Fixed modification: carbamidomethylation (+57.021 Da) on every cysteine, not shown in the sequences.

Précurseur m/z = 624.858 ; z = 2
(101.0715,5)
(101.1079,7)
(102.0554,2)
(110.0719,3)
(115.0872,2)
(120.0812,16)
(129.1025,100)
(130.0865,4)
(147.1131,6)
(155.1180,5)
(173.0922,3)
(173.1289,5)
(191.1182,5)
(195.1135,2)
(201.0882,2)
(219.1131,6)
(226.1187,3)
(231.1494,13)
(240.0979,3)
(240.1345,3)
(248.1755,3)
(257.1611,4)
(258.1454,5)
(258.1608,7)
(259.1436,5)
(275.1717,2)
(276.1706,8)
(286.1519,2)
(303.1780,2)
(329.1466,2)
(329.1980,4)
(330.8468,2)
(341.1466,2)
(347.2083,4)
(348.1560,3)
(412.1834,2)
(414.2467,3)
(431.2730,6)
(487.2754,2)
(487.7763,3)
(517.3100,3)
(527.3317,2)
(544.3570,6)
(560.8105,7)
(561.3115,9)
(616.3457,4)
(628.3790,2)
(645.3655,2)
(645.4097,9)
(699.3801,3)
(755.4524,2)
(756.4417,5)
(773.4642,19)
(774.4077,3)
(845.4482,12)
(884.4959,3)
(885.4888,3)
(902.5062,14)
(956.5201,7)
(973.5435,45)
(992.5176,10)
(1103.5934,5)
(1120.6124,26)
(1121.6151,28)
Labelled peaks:
m/z 147.1131: y1
m/z 275.1717: y2
m/z 431.2730: y3
m/z 544.3570: y4
m/z 645.4097: y5
m/z 773.4642: y6
m/z 902.5062: y7
m/z 973.5435: y8
m/z 487.2754: y8++
m/z 1120.6124: y9
m/z 560.8105: y9++
m/z 276.1706: b2
m/z 347.2083: b3
m/z 487.7763: b8++
m/z 129.1025: y1-H2O
m/z 130.0865: y1-NH3
m/z 257.1611: y2-H2O
m/z 258.1454: y2-NH3
m/z 414.2467: y3-NH3
m/z 527.3317: y4-NH3
m/z 628.3790: y5-NH3
m/z 755.4524: y6-H2O
m/z 756.4417: y6-NH3
m/z 884.4959: y7-H2O
m/z 1103.5934: y9-NH3
m/z 258.1608: b2-H2O
m/z 259.1436: b2-NH3
m/z 329.1980: b3-H2O
m/z 101.1079: a1
m/z 248.1755: a2
m/z 616.3457: parent-NH3++
m/z 173.0922: internal AE-CO
m/z 191.1182: internal FA-CO
m/z 201.0882: internal AE
m/z 219.1131: internal FA
m/z 329.1466: internal AEQ
m/z 348.1560: internal FAE
m/z 101.0715: Imm-Q
m/z 102.0554: Imm-E
m/z 120.0812: Imm-F
m/z 561.3115: y9++ 13C
m/z 1121.6151: y9 13C
Proposed peptides:
- KFAEQTLRQK, 0.99
Modifications: none; Elemental formula: C55H93N17O16; Bonds covered: 9 of 9; Taxon: Mus musculus; Order taken from the database: none

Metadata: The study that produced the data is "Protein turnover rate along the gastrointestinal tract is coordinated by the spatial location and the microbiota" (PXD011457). The sample was sourced from Mus musculus. Experimental condition: fraction: SAX fraction pH 11. Protease for the digest: trypsin. The data were collected using HCD fragmentation.